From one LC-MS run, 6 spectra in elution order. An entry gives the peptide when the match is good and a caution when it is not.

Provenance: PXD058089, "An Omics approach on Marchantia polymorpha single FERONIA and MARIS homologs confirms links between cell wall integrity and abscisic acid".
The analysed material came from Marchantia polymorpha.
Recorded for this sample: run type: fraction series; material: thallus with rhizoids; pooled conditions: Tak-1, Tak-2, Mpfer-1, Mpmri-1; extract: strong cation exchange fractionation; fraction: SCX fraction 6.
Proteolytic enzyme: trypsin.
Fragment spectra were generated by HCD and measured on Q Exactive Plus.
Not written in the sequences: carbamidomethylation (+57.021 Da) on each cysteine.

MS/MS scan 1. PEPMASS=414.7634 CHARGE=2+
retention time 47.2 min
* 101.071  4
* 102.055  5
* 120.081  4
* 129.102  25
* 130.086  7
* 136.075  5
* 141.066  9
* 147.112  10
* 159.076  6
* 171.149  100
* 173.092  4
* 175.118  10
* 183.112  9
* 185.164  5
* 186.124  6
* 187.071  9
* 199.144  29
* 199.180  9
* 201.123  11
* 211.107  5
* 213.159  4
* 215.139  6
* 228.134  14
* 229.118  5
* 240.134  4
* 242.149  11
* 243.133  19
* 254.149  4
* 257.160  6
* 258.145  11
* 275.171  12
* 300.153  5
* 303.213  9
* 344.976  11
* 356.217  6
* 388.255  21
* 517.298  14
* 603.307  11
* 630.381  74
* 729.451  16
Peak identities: 147.112 = y1 +K, 275.171 = y2 +Q, 388.255 = y3 +L, 517.298 = y4 +E, 630.381 = y5 +L, 729.451 = y6 +V, 199.144 = b2 +VV, 129.102 = y1-H2O, 130.086 = y1-NH3, 257.160 = y2-H2O, 258.145 = y2-NH3, 171.149 = a2, 185.164 = internal-VL-CO, 213.159 = internal-VL, 215.139 = internal-LE-CO, 242.149 = internal-LQ, 243.133 = internal-LE, 356.217 = internal-LEL, 101.071 = immonium Q, 102.055 = immonium E
Possible sequences: {"VVLELQK": "99%"}
Elemental formula: C38H69N9O11; Calculated mass: 827.5117 Da; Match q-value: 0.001; Protein: PDZ domain-containing protein (AXG93_601s1100, A0A176WN46); Position in protein: 186-192; Precursor neutral mass: 827.512 Da

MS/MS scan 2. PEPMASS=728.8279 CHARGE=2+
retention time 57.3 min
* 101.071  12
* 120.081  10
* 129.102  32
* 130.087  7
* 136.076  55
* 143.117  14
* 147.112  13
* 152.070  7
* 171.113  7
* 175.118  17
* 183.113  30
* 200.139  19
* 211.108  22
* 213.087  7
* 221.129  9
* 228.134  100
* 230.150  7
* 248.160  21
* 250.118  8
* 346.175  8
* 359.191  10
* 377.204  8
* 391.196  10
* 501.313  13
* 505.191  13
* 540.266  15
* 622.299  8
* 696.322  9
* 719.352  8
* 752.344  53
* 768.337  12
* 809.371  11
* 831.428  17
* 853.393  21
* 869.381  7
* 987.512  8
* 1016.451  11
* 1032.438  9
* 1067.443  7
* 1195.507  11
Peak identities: none
Possible sequences: unassigned
Precursor neutral mass: 1455.641 Da

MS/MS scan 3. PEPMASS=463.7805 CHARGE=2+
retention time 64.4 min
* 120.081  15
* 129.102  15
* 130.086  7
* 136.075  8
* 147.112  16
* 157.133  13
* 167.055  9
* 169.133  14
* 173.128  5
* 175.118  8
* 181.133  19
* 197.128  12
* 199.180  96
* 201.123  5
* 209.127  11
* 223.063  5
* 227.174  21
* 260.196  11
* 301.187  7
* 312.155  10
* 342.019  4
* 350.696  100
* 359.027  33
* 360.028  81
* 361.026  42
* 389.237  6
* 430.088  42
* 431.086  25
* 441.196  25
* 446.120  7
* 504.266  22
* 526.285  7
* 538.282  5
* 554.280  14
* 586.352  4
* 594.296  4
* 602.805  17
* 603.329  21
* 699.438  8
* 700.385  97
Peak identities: 147.112 = y1 +K, 260.196 = y2 +L, 389.237 = y3 +E, 504.266 = y4 +D, 603.329 = y5 +V, 700.385 = y6 +P, 350.696 = y6 2+, 227.174 = b2 +LI, 129.102 = y1-H2O, 130.086 = y1-NH3, 199.180 = a2, 169.133 = internal-PV-CO, 197.128 = internal-PV, 312.155 = internal-PVD, 441.196 = internal-PVDE, 554.280 = internal-PVDEL
Possible sequences: {"LIPVDELK": "98%"}
Elemental formula: C43H75N9O13; Calculated mass: 925.5484 Da; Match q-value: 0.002; Precursor neutral mass: 925.546 Da

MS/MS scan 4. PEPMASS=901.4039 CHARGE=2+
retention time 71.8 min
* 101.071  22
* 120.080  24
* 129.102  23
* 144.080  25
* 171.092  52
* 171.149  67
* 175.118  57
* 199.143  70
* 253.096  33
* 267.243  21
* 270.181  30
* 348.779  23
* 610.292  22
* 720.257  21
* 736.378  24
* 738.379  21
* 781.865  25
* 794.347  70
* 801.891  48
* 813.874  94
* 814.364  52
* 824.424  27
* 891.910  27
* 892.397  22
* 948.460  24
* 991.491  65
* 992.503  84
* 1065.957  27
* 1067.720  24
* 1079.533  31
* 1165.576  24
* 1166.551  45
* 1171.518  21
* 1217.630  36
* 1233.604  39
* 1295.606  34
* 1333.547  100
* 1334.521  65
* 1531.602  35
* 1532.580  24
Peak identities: none
Possible sequences: no reliable match
Precursor neutral mass: 1800.793 Da

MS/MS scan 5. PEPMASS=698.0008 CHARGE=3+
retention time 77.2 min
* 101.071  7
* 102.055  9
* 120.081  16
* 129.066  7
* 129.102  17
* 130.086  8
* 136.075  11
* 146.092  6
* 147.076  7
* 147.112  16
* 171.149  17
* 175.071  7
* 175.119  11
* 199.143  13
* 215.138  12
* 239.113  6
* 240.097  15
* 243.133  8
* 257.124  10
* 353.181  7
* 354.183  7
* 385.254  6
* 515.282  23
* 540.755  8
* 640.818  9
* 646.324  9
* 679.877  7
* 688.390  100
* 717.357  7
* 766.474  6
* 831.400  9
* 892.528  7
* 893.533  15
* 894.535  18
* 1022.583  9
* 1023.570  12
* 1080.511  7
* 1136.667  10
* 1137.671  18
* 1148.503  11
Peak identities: 147.112 = y1 +K, 515.282 = y5, 646.324 = y6 +M, 717.357 = y7 +A, 831.400 = y8 +N, 175.071 = b2 +SS, 1148.503 = b10, 129.102 = y1-H2O, 130.086 = y1-NH3, 147.076 = a2, 102.055 = immonium E, 120.081 = immonium F
Possible sequences: {"SSEEKPFLDDLNAMPAAEK": "90%"}
Elemental formula: C90H142N22O33S; Calculated mass: 2090.9830 Da; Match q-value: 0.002; Precursor neutral mass: 2090.981 Da

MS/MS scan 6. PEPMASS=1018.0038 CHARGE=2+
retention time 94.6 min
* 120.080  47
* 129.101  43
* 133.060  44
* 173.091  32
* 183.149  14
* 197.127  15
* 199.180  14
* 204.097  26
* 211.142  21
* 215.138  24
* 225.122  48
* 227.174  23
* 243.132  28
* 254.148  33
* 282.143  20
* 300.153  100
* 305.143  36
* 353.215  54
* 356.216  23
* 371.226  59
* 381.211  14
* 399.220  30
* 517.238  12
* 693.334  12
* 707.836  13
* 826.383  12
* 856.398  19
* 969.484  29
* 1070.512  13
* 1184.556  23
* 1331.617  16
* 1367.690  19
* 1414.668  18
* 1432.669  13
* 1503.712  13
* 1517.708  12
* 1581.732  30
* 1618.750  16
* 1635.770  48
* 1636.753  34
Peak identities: none
Possible sequences: not identified
Precursor neutral mass: 2033.993 Da